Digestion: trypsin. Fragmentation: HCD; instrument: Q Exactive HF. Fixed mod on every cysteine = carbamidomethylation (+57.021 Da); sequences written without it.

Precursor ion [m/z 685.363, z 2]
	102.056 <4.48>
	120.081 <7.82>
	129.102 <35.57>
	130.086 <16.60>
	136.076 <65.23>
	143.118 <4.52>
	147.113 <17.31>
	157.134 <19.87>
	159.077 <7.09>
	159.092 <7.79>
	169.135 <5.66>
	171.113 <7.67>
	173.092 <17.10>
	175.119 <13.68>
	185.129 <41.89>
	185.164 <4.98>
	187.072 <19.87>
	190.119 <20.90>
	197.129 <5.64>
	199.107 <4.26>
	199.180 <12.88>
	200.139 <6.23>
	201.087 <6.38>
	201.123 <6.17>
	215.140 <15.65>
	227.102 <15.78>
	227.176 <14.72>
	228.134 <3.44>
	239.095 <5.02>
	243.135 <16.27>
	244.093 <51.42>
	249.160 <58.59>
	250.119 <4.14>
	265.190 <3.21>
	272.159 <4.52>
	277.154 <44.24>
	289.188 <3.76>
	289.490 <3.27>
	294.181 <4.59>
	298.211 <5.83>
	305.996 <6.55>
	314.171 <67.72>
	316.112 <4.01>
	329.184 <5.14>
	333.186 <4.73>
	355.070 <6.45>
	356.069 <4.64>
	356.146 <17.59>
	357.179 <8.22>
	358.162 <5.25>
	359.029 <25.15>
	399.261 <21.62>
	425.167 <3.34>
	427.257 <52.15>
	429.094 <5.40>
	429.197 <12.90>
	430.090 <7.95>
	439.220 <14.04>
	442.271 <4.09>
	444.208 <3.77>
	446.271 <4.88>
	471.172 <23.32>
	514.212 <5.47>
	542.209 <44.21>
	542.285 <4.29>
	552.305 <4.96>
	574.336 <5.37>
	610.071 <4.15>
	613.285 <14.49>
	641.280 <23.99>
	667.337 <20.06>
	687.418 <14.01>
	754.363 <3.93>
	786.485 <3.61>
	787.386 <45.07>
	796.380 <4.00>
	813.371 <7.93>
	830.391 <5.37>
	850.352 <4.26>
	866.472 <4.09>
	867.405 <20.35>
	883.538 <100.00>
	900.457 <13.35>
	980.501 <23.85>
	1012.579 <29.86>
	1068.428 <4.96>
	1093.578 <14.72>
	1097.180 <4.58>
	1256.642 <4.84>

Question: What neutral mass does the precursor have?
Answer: 1368.711 Da, the result of (m/z minus 1.00728) times 2.

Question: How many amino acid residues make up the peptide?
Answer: It has 11 residues.

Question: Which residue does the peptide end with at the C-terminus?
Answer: Residue: lysine (K).

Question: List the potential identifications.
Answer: {"IYILADEIYEK": 0.99}

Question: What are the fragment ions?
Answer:
147.113	y_1+
439.220	y_3+
552.305	y_4+
796.380	y_6+
867.405	y_7+
980.501	y_8+
1093.578	y_9+
1256.642	y_10+
277.154	b_2+
129.102	y_1-H2O+
130.086	y_1-NH3+
249.160	a_2+
298.211	internal-ILA
316.112	internal-ADE
358.162	internal-DEI
429.197	internal-LADE
102.056	Imm-E
136.076	Imm-Y
Another precursor seems to contribute: DAGLEPVIQITGR/2 at m/z 684.88, with y_1+ 175.119, b_2+ 187.072, b_3+ 244.093, y_3+ 333.186, b_4+ 357.179, y_4+ 446.271, y_6+ 687.418, y_7+ 786.485, y_8+ 883.538, y_9+ 1012.579